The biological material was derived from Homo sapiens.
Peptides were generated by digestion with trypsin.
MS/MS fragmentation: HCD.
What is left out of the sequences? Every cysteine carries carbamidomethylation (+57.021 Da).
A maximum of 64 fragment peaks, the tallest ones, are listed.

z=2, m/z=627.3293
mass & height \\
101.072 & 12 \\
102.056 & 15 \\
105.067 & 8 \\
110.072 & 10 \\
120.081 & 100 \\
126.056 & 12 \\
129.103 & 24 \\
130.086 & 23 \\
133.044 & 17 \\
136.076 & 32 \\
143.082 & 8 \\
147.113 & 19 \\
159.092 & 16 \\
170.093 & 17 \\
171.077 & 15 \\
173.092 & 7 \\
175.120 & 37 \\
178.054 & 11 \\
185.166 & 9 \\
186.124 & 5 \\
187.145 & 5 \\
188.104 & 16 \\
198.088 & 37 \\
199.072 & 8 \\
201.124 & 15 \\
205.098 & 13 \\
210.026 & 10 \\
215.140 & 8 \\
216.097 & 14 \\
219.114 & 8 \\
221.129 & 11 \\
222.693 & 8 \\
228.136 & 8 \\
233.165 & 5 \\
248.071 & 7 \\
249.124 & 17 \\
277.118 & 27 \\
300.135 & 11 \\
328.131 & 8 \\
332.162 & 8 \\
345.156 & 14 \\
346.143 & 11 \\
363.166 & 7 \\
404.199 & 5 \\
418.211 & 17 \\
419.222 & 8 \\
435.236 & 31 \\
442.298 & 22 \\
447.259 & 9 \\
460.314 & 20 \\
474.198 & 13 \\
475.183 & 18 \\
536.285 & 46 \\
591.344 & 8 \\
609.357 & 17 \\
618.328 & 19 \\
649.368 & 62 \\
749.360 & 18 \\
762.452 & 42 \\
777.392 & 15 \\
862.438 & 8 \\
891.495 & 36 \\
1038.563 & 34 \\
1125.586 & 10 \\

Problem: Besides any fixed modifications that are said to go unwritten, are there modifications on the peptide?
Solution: No modifications to list.

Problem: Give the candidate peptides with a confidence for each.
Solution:
1. QSFEIITPYR - firm, 99%

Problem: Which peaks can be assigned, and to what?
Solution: 120.081: imm(F); 649.368: y(5); 536.285: y(4); 762.452: y(6); 198.088: b(2)-H2O; 175.120: y(1); 891.495: y(7); 1038.563: y(8); 136.076: imm(Y); 435.236: y(3); 277.118: internal FE; 618.328: parent-H2O(2+); 475.183: b(4)-NH3; 418.211: y(3)-NH3; 249.124: internal FE-CO; 188.104: a(2); 102.056: imm(E); 216.097: b(2); 345.156: b(3)-H2O; 474.198: b(4)-H2O; 101.072: a(1); 346.143: b(3)-NH3; 1125.586: y(9); 199.072: b(2)-NH3; 215.140: internal IT; 363.166: b(3); 187.145: internal IT-CO

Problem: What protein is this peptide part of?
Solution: Arf-GAP with Rho-GAP domain, ANK repeat and PH domain-containing protein 2 (ARAP2, Q8WZ64), residues 646 to 655.

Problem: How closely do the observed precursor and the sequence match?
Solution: The deviation from the calculated m/z of 627.3299 is -0.9 ppm.

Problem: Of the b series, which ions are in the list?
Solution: b2 and b3.